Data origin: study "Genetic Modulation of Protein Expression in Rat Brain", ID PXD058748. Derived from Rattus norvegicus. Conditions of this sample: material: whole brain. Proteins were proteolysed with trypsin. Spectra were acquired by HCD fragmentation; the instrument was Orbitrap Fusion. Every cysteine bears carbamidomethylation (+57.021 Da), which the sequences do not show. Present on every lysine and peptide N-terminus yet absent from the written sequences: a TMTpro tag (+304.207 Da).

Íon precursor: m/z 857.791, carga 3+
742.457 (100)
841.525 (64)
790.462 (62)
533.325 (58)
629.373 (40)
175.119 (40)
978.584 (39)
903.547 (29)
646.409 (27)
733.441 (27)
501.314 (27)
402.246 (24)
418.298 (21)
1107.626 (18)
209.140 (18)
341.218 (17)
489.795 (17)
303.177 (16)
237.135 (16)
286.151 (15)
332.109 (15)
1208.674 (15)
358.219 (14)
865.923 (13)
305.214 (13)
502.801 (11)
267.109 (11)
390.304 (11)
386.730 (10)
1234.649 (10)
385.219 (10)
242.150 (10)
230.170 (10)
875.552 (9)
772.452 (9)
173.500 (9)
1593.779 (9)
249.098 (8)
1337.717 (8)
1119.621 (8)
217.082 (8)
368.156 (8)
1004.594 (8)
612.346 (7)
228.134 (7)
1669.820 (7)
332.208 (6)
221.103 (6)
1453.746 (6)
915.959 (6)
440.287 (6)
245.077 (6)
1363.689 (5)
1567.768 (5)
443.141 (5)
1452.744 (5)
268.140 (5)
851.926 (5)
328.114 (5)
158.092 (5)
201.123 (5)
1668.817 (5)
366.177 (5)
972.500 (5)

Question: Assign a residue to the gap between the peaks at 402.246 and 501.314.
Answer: Gap: 99.068 | Match: valine (V) | Residue mass: 99.068

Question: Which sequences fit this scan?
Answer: LDLSGLTDDETEHVLQVVQR (99%)

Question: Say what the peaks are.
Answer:
158.092 y1-NH3
175.119 y1
201.123 internal-LS
209.140 internal-HV-CO
217.082 internal-TD
228.134 internal-QV
237.135 internal-HV
242.150 internal-LQ
245.077 internal-DE
249.098 internal-EH-H2O
267.109 internal-EH
286.151 y2-NH3
303.177 y2
305.214 cleaved tag
332.109 internal-TDD
341.218 internal-VLQ
366.177 internal-EHV
368.156 internal-TEH
385.219 y3-NH3
390.304 a1
402.246 y3
418.298 b1
440.287 internal-VLQV
489.795 y8(2+)
501.314 y4
533.325 b2
612.346 y5-NH3
629.373 y5
646.409 b3
733.441 b4
742.457 y6
772.452 b5-H2O
790.462 b5
841.525 y7
865.923 b13(2+)
875.552 a6
903.547 b6
978.584 y8
1004.594 b7
1107.626 y9
1119.621 b8
1208.674 y10
1234.649 b9
1337.717 y11
1363.689 b10
1452.744 y12
1453.746 y12 M+1
1567.768 y13
1593.779 b12
1668.817 y14
1669.820 y14 M+1

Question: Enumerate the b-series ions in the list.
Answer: b1, b2, b3, b4, b5, b6, b7, b8, b9, b10, b12 and b13.

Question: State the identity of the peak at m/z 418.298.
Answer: Identity of m/z 418.298: b1 - the first residue (L), charge 1+.

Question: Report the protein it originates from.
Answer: Rab effector MyRIP (Myrip, Q7TNY7), residues 5 to 24.

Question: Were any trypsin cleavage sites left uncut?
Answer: Zero missed sites.